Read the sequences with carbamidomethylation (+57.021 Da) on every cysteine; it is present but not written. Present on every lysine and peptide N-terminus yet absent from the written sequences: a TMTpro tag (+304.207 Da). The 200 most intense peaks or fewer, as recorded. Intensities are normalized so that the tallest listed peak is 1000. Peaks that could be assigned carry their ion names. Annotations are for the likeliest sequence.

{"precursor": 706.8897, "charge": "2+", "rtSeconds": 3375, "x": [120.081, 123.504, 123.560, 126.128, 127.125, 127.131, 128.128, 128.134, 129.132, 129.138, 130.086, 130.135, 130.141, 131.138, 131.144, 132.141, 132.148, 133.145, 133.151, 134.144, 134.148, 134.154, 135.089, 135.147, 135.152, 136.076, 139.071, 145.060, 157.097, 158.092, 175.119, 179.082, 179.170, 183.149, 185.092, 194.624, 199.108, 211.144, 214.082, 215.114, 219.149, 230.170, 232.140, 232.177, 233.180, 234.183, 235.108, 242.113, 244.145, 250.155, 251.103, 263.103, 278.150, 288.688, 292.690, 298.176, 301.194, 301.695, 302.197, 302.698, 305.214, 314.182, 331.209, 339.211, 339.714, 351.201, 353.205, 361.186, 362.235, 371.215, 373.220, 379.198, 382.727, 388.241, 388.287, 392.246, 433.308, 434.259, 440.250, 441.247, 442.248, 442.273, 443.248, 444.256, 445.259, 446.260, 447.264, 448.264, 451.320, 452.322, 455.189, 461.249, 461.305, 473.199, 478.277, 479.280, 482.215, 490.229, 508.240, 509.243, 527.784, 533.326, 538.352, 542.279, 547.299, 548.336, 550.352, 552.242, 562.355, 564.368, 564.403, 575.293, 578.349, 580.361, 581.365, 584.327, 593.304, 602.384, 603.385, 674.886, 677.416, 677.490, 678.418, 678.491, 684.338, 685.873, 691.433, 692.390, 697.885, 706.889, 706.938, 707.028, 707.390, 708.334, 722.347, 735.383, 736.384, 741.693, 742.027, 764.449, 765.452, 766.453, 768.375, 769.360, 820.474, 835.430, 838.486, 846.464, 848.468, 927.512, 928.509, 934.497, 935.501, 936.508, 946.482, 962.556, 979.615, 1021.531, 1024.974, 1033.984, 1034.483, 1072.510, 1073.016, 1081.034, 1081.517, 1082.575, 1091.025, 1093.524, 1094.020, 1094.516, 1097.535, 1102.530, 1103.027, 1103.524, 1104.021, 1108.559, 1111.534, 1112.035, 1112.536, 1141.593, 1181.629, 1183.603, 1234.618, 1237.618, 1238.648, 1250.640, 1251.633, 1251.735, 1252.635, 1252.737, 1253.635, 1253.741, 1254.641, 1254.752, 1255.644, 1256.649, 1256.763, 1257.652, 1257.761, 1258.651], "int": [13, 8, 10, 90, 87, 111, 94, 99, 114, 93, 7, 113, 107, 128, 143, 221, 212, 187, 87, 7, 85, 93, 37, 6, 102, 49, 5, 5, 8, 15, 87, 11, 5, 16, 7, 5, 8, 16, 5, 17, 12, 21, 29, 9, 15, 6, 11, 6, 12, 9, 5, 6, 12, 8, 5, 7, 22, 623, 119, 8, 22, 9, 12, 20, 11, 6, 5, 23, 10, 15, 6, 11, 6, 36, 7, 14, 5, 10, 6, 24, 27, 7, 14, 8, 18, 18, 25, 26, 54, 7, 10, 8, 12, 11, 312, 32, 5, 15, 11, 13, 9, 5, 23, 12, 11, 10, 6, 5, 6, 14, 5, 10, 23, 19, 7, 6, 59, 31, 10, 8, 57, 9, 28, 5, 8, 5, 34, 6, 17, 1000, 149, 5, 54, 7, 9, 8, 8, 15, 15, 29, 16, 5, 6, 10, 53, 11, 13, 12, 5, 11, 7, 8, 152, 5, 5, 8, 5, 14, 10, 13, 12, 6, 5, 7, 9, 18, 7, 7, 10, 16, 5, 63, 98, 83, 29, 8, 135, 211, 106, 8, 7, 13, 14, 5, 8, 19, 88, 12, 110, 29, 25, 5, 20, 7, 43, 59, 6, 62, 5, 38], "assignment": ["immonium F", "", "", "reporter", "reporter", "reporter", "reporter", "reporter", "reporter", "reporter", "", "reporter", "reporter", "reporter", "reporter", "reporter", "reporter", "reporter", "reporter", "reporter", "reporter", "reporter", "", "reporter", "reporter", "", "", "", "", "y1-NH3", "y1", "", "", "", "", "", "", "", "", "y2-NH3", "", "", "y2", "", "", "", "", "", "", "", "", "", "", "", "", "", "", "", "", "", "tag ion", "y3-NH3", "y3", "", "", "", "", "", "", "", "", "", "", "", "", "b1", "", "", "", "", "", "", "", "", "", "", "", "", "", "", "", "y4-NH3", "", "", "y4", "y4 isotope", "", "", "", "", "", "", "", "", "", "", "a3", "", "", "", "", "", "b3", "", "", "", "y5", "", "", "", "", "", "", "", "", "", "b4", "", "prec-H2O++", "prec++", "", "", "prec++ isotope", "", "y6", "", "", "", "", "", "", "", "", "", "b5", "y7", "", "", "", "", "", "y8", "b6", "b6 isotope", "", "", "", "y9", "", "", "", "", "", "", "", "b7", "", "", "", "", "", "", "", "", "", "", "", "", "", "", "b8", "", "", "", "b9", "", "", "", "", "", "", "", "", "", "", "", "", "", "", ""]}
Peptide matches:
  SSVLEN(+0.98)FVGR (secure, 99%)
Error: +1.2 ppm | Stretches of unproven order: none

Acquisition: Origin (species): Mus musculus. The sample was digested using trypsin. Fragmentation: HCD.